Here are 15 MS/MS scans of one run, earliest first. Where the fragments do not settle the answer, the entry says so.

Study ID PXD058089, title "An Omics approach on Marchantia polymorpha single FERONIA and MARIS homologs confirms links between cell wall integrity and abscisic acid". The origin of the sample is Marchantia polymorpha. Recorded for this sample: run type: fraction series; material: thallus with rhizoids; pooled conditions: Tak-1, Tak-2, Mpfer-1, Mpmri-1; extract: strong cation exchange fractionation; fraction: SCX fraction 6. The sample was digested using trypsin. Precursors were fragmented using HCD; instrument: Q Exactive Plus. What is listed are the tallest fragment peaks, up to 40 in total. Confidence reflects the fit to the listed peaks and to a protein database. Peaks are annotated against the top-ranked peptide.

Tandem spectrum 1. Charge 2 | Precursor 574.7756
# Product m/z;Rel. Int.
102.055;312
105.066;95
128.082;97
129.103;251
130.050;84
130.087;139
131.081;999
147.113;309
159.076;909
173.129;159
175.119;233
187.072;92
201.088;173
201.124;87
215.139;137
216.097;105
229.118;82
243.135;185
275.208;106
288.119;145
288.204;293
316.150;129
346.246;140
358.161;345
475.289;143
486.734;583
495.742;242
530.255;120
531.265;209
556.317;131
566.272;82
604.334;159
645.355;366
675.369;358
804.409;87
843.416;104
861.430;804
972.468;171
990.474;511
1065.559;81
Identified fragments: 147.113 = y1; 275.208 = y2; 346.246 = y3; 475.289 = y4; 604.334 = y5; 675.369 = y6; 804.409 = y7; 861.430 = y8; 990.474 = y9; 495.742 = y9 2+; 531.265 = y10 2+; 159.076 = b2; 288.119 = b3; 129.103 = y1-H2O; 130.087 = y1-NH3; 843.416 = y8-H2O; 972.468 = y9-H2O; 486.734 = y9-H2O 2+; 131.081 = a2; 566.272 = p-NH3 2+; 187.072 = internal EG; 201.088 = internal AE; 102.055 = imm E
Peptide call: SAEGEAEEAKK, confident

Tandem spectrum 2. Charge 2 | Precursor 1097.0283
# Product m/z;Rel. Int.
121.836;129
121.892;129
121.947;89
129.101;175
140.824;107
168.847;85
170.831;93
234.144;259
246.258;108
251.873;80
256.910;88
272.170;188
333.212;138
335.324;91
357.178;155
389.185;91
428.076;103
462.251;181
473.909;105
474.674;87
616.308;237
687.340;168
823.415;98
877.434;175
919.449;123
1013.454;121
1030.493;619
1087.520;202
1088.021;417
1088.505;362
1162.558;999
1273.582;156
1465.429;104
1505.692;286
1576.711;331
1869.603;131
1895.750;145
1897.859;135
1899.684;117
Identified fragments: 234.144 = y2; 333.212 = y3; 462.251 = y4; 877.434 = y8; 1162.558 = y11; 1505.692 = y14; 389.185 = b3; 616.308 = b5; 687.340 = b6; 1030.493 = b9; 129.101 = y1-H2O; 1273.582 = y12-NH3; 1013.454 = b9-NH3; 1087.520 = p-H2O 2+; 1088.021 = p-NH3 2+; 357.178 = internal EQV
Peptide call: MKEQVASQQPSTSAQEEVSK via the M+1 peak, fairly confident

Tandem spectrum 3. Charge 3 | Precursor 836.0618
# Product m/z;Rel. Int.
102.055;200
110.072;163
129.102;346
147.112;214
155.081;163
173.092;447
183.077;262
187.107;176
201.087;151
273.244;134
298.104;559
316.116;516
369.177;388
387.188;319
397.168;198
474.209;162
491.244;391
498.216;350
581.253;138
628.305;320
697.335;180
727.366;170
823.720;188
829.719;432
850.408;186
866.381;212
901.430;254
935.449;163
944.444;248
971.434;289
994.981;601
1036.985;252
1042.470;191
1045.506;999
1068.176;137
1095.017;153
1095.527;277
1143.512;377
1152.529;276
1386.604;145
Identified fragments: 147.112 = y1; 491.244 = y4; 628.305 = y5; 727.366 = y6; 971.434 = y8; 1042.470 = y9; 1143.512 = y10; 850.408 = y15 2+; 944.444 = y17 2+; 994.981 = y18 2+; 1045.506 = y19 2+; 1095.017 = y20 2+; 1152.529 = y21 2+; 201.087 = b2; 316.116 = b3; 129.102 = y1-H2O; 387.188 = y3-NH3; 935.449 = y17-H2O 2+; 1036.985 = y19-NH3 2+; 183.077 = b2-H2O; 298.104 = b3-H2O; 397.168 = b4-H2O; 498.216 = b5-H2O; 102.055 = a1; 173.092 = a2; 829.719 = p-NH3 3+; 110.072 = imm H; 1095.527 = y20 2+ isotope
Peptide call: EADVTTSTADKELTADEVHSQEK via the M+2 peak, confident

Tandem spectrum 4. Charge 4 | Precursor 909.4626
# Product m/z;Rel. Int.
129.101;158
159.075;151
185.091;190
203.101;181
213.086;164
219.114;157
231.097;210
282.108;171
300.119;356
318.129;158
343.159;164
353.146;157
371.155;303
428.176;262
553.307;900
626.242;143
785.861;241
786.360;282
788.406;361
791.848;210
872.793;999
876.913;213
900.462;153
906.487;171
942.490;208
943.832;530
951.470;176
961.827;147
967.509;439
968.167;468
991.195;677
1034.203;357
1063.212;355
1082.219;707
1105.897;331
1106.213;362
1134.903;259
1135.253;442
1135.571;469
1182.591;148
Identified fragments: 553.307 = y5; 942.490 = y9; 951.470 = y20 2+; 788.406 = y25 3+; 872.793 = y27 3+; 943.832 = y29 3+; 967.509 = y30 3+; 991.195 = y31 3+; 1034.203 = y32 3+; 1063.212 = y33 3+; 1082.219 = y34 3+; 1105.897 = y35 3+; 1134.903 = y36 3+; 231.097 = b2; 318.129 = b3; 213.086 = b2-H2O; 300.119 = b3-H2O; 371.155 = b4-H2O; 428.176 = b5-H2O; 203.101 = a2; 159.075 = internal SA; 185.091 = internal SP
Peptide call: ETSAGSEAANVPRPPPVASPATTTGASSVSSSKPPPSR via the M+2 peak, fairly confident

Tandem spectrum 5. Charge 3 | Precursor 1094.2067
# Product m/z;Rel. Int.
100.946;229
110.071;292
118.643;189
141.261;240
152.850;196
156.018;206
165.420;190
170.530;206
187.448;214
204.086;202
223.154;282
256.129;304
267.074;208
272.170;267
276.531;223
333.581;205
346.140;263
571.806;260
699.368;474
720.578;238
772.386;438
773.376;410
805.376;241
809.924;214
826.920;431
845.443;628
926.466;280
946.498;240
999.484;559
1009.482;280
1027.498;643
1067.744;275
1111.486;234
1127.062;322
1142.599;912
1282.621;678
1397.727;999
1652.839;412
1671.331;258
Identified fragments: 845.443 = y8; 946.498 = y9; 1142.599 = y11; 571.806 = y11 2+; 1397.727 = y14; 699.368 = y14 2+; 1652.839 = y17; 826.920 = y17 2+; 999.484 = y20 2+; 1127.062 = y23 2+; 772.386 = b7; 926.466 = b9; 1027.498 = b10; 1282.621 = b13; 1009.482 = b10-H2O; 805.376 = b16-H2O 2+; 256.129 = internal TPG; 346.140 = internal TPM[Oxidation]
Peptide call: KVEGQETPGTPGTPM[Oxidation]TPGTPGTPVTPSTGQSLR via the M+1 peak, fairly confident

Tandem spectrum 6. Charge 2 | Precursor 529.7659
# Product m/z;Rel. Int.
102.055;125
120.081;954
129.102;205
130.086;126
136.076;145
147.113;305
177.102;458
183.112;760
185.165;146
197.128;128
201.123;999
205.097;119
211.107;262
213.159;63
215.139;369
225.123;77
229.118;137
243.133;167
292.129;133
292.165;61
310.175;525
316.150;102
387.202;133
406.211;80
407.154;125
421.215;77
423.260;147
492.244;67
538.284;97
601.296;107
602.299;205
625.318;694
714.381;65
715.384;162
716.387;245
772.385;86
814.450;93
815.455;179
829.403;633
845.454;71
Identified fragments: 147.113 = y1; 310.175 = y2; 423.260 = y3; 538.284 = y4; 625.318 = y5; 772.385 = y6; 829.403 = y7; 229.118 = b2; 129.102 = y1-H2O; 130.086 = y1-NH3; 292.165 = y2-H2O; 211.107 = b2-H2O; 102.055 = a1; 201.123 = a2; 177.102 = internal GF-CO; 205.097 = internal GF; 292.129 = internal GFS; 316.150 = internal SDI; 407.154 = internal GFSD; 120.081 = imm F; 136.076 = imm Y
Peptide call: EVGFSDIYK via the M+1 peak, confident

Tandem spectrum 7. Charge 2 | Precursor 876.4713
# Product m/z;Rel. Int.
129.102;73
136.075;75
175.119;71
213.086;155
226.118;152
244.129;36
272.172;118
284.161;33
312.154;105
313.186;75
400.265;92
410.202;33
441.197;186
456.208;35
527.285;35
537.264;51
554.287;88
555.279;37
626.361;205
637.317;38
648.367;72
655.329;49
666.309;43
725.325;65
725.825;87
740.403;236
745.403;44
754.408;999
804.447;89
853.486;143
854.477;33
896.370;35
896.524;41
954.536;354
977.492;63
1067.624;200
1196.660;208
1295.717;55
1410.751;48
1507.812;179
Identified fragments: 175.119 = y1; 272.172 = y2; 400.265 = y3; 626.361 = y5; 740.403 = y6; 853.486 = y7; 954.536 = y8; 1067.624 = y9; 1196.660 = y10; 648.367 = y11 2+; 1410.751 = y12; 1507.812 = y13; 754.408 = y13 2+; 244.129 = b3; 456.208 = b5; 555.279 = b6; 745.403 = y13-H2O 2+; 226.118 = b3-H2O; 537.264 = b6-H2O; 666.309 = b7-H2O; 527.285 = a6; 213.086 = internal PD; 284.161 = internal SVP; 312.154 = internal VPD; 441.197 = internal PDVE; 655.329 = internal PDVEIT
Peptide call: GSVPDVEITINPEKPR via the M+1 peak, confident

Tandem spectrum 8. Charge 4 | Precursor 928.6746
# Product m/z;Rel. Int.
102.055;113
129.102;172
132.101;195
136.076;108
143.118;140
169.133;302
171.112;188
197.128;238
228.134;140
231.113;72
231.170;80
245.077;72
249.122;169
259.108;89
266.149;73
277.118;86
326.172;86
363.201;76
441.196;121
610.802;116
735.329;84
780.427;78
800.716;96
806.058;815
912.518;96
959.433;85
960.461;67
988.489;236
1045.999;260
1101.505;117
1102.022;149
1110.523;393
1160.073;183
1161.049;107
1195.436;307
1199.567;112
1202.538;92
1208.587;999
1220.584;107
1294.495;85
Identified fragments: 912.518 = y8; 780.427 = y13 2+; 988.489 = y17 2+; 1045.999 = y18 2+; 1110.523 = y19 2+; 1208.587 = y21 2+; 806.058 = y21 3+; 171.112 = b2; 228.134 = b3; 1195.436 = b11; 1294.495 = b12; 129.102 = y1-H2O; 1101.505 = y19-H2O 2+; 1199.567 = y21-H2O 2+; 143.118 = a2; 169.133 = internal VP-CO; 197.128 = internal VP; 245.077 = internal DE; 326.172 = internal PVE; 441.196 = internal EDVP; 102.055 = imm E; 136.076 = imm Y
Peptide call: VAGYDDENSEDVPVEDGDEDEKVQYPNRVELGK via the M+2 peak, fairly confident

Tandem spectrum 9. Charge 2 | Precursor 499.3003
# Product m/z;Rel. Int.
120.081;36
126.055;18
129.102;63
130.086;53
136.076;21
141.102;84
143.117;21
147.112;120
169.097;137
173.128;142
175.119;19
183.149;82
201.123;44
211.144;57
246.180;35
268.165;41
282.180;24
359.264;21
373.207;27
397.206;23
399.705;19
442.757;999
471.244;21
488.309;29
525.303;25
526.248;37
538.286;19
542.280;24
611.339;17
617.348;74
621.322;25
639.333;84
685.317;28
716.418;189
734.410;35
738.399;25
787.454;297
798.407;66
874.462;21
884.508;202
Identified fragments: 147.112 = y1; 246.180 = y2; 359.264 = y3; 488.309 = y4; 617.348 = y5; 716.418 = y6; 787.454 = y7; 884.508 = y8; 442.757 = y8 2+; 211.144 = b2; 282.180 = b3; 639.333 = b6; 129.102 = y1-H2O; 130.086 = y1-NH3; 621.322 = b6-H2O; 734.410 = b7-H2O; 183.149 = a2; 611.339 = a6; 141.102 = internal PA-CO; 169.097 = internal PA; 268.165 = internal PAV; 397.206 = internal PAVQ[Deamidated]; 471.244 = internal VQ[Deamidated]EL; 526.248 = internal PAVQ[Deamidated]E
Peptide call: IPAVQ[Deamidated]ELVK, confident

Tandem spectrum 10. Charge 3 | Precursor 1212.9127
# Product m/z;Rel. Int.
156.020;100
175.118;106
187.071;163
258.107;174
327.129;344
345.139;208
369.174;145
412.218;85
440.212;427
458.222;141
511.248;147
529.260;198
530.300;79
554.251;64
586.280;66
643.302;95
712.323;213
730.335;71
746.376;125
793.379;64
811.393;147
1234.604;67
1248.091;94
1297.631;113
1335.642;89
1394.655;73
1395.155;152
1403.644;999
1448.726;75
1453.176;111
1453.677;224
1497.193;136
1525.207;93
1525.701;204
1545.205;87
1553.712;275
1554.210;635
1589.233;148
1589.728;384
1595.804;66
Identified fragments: 175.118 = y1; 530.300 = y6; 746.376 = y8; 1234.604 = y13; 1335.642 = y14; 1448.726 = y15; 1595.804 = y16; 1248.091 = y25 2+; 1297.631 = y26 2+; 1403.644 = y28 2+; 1453.176 = y29 2+; 1525.207 = y31 2+; 1553.712 = y32 2+; 1589.233 = y33 2+; 187.071 = b2; 258.107 = b3; 345.139 = b4; 458.222 = b5; 529.260 = b6; 586.280 = b7; 643.302 = b8; 730.335 = b9; 1394.655 = y28-H2O 2+; 1395.155 = y28-NH3 2+; 1545.205 = y32-NH3 2+; 327.129 = b4-H2O; 440.212 = b5-H2O; 511.248 = b6-H2O; 712.323 = b9-H2O; 811.393 = b10-H2O; 554.251 = internal PDVNQ; 1453.677 = y29 2+ isotope; 1525.701 = y31 2+ isotope; 1554.210 = y32 2+ isotope; 1589.728 = y33 2+ isotope
Peptide call: DAASLAGGSVPDVNQSTTGSSHFLTSSSQVSEAGGAVR via the M+2 peak, fairly confident

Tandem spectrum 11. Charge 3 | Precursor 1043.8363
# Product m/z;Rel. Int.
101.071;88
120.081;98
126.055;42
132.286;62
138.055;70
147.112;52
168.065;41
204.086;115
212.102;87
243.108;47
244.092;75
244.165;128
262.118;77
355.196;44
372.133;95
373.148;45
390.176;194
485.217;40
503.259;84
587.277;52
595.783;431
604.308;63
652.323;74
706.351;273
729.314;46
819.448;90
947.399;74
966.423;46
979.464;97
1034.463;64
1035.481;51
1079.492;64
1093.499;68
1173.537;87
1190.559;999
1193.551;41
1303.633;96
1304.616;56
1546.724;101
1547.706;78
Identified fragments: 147.112 = y1; 244.165 = y2; 706.351 = y6; 979.464 = y8; 1093.499 = y9; 1190.559 = y10; 595.783 = y10 2+; 1303.633 = y11; 652.323 = y11 2+; 1546.724 = y14; 262.118 = b2; 390.176 = b3; 503.259 = b4; 604.308 = b5; 355.196 = y3-NH3; 1173.537 = y10-NH3; 373.148 = b3-NH3; 587.277 = b5-NH3; 966.423 = b8-NH3; 1079.492 = b9-NH3; 212.102 = internal PN; 243.108 = internal NQ; 244.092 = internal GGE; 372.133 = internal PNC[Carbamidomethyl]; 485.217 = internal IPNC[Carbamidomethyl]; 101.071 = imm Q; 120.081 = imm F
Peptide call: FNQLTTYDLSGNNLGGEIPNC[Carbamidomethyl]IGYNQPK via the M+2 peak, fairly confident

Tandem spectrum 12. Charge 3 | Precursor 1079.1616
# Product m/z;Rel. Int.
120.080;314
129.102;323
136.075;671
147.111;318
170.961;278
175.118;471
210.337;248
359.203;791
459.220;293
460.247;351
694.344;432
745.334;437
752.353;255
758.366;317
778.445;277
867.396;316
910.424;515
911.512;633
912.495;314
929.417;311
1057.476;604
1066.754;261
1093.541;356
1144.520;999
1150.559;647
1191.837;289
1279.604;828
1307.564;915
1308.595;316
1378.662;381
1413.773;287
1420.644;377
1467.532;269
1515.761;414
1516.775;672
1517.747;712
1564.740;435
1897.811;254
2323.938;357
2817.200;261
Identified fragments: 175.118 = y1; 359.203 = y3; 460.247 = y4; 694.344 = y6; 910.424 = y8; 1057.476 = y9; 1144.520 = y10; 1307.564 = y11; 1420.644 = y12; 867.396 = y15 2+; 745.334 = b7; 929.417 = b9; 459.220 = internal PFVD; 120.080 = imm F; 136.075 = imm Y
Peptide call: SKDDLDAPSPFVDNPSELYSFSESFTPSR via the M+1 peak, leaning; else SKDDLDAPSPFVDN[Deamidated]PSELYSFSESFTPSR, doubtful
The 1 Da shift has two readings: isotope or deamidation.

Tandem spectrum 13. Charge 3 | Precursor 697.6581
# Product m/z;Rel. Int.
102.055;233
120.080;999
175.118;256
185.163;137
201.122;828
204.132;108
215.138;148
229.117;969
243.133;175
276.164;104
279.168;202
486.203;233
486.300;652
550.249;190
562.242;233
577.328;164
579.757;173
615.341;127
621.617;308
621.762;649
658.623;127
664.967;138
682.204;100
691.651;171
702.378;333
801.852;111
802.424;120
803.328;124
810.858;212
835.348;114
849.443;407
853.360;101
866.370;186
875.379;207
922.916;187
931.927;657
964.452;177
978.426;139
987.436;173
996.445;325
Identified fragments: 175.118 = y1; 276.164 = y2; 486.300 = y4; 615.341 = y5; 702.378 = y6; 849.443 = y7; 810.858 = y14 2+; 875.379 = y15 2+; 931.927 = y16 2+; 621.617 = y16 3+; 996.445 = y17 2+; 229.117 = b2; 801.852 = y14-H2O 2+; 866.370 = y15-H2O 2+; 922.916 = y16-H2O 2+; 987.436 = y17-H2O 2+; 201.122 = a2; 691.651 = p-H2O 3+; 215.138 = internal LT; 243.133 = internal EI; 102.055 = imm E; 120.080 = imm F
Peptide call: VEIESLFDGVDFSEPLTR and a calcium ion in place of two protons (+37.947 Da), position not fixed by the fragments, fairly confident

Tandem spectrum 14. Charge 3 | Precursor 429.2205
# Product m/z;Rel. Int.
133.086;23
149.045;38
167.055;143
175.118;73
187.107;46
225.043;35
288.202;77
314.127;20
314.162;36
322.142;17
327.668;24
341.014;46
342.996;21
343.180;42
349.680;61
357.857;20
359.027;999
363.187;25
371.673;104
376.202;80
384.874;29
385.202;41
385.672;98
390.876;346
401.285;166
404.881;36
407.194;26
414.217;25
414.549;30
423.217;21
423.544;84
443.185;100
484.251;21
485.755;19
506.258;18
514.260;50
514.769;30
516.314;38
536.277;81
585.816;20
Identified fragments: 175.118 = y1; 288.202 = y2; 401.285 = y3; 485.755 = y8 2+; 536.277 = y9 2+; 585.816 = y10 2+; 390.876 = y10 3+; 187.107 = a2; 423.217 = p-H2O 3+; 423.544 = p-NH3 3+
Peptide call: DVTLGFVDLLR plus a calcium ion in place of two protons (+37.947 Da), site not determined, fairly confident

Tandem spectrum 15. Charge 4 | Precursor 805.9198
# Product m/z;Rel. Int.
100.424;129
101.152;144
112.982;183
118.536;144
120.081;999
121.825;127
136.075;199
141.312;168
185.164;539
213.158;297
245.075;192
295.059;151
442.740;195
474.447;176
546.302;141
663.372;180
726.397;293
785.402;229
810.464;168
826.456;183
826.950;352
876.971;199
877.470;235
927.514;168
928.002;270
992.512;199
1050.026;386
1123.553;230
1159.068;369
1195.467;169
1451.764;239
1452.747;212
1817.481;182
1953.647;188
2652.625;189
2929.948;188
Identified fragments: 663.372 = y7; 810.464 = y8; 1451.764 = y14; 726.397 = y14 2+; 826.456 = y16 2+; 876.971 = y17 2+; 927.514 = y18 2+; 213.158 = b2; 785.402 = b8-H2O; 185.164 = a2; 245.075 = internal DE; 120.081 = imm F; 826.950 = y16 2+ isotope; 877.470 = y17 2+ isotope
Peptide call: VLDSSSLTVAFDETTSIADVDKLFAIFAGGK via the M+3 peak, tentative